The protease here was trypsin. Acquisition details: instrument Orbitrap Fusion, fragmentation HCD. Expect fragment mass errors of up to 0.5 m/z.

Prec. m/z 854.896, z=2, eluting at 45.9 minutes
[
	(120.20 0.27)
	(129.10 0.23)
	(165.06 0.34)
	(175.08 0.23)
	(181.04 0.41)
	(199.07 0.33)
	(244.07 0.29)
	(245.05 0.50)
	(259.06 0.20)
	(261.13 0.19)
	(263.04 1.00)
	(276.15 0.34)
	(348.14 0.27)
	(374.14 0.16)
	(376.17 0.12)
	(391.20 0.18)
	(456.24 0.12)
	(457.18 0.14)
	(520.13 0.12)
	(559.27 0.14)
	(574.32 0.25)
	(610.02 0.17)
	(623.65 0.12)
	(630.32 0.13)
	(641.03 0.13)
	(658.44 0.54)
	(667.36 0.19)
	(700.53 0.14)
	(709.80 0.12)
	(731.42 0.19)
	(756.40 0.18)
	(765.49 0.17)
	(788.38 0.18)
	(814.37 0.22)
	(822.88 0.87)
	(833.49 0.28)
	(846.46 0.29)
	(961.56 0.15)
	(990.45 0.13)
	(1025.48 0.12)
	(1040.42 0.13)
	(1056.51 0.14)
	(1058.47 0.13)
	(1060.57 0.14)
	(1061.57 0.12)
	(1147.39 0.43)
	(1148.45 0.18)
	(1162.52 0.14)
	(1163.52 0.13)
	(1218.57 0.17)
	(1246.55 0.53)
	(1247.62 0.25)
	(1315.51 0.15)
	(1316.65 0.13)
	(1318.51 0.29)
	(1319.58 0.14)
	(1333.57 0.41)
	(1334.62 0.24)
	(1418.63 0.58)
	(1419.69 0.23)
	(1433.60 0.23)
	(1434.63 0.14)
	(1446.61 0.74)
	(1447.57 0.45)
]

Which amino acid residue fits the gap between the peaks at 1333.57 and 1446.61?
Measured gap 113.04 versus residue mass 113.08: a match to leucine or isoleucine (L/I).

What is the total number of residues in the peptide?
Residue count: 14.

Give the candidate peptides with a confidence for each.
FQDEEVQRDVSIM(+15.99)P (almost certain)

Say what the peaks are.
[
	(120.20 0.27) none
	(129.10 0.23) none
	(165.06 0.34) none
	(175.08 0.23) none
	(181.04 0.41) none
	(199.07 0.33) none
	(244.07 0.29) none
	(245.05 0.50) y2-H2O
	(259.06 0.20) b2-NH3
	(261.13 0.19) none
	(263.04 1.00) y2
	(276.15 0.34) b2
	(348.14 0.27) none
	(374.14 0.16) b3-NH3
	(376.17 0.12) y3
	(391.20 0.18) b3
	(456.24 0.12) none
	(457.18 0.14) none
	(520.13 0.12) b4
	(559.27 0.14) none
	(574.32 0.25) b9++
	(610.02 0.17) none
	(623.65 0.12) none
	(630.32 0.13) none
	(641.03 0.13) none
	(658.44 0.54) none
	(667.36 0.19) b11++
	(700.53 0.14) none
	(709.80 0.12) none
	(731.42 0.19) none
	(756.40 0.18) none
	(765.49 0.17) none
	(788.38 0.18) none
	(814.37 0.22) none
	(822.88 0.87) none
	(833.49 0.28) y7
	(846.46 0.29) none
	(961.56 0.15) y8
	(990.45 0.13) none
	(1025.48 0.12) none
	(1040.42 0.13) none
	(1056.51 0.14) none
	(1058.47 0.13) none
	(1060.57 0.14) y9
	(1061.57 0.12) none
	(1147.39 0.43) b9
	(1148.45 0.18) b9 isotope
	(1162.52 0.14) none
	(1163.52 0.13) none
	(1218.57 0.17) none
	(1246.55 0.53) b10
	(1247.62 0.25) b10 isotope
	(1315.51 0.15) b11-H2O
	(1316.65 0.13) b11-H2O isotope
	(1318.51 0.29) y11
	(1319.58 0.14) y11 isotope
	(1333.57 0.41) b11
	(1334.62 0.24) b11 isotope
	(1418.63 0.58) none
	(1419.69 0.23) none
	(1433.60 0.23) y12
	(1434.63 0.14) y12 isotope
	(1446.61 0.74) b12
	(1447.57 0.45) b12 isotope
]